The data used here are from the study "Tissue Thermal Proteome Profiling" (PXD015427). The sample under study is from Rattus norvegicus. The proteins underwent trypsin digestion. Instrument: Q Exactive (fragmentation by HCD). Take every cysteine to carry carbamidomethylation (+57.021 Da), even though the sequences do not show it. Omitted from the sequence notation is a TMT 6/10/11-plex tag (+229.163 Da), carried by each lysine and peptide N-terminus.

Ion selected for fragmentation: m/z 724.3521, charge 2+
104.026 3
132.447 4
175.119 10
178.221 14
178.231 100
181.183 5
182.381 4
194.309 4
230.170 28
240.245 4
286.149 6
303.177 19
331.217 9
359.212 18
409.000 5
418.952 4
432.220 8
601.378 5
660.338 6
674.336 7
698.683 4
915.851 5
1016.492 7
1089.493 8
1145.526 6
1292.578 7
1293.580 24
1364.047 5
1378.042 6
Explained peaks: [(175.12, "y1 +R"), (303.18, "y2 +Q"), (432.22, "y3 +E"), (660.34, "y5 +LD"), (1089.49, "y9"), (359.21, "b1 +E"), (674.34, "b3 +WE"), (1016.49, "b7"), (1145.53, "b8 +E"), (286.15, "y2-NH3"), (331.22, "a1"), (230.17, "whole tag")]
Possible identities:
- EWEGGLDEQR - almost certain
Mods: only the fixed ones
Formula: C59[13C]4H95N16[15N]O22
Precursor error: -3.2 ppm
Share of listed intensity explained: 39%
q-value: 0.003
Protein: Platelet-derived growth factor receptor alpha (Pdgfra, P20786)
Protein's organism: Rattus norvegicus
Stretches of unproven order: W2-E3, L6-D7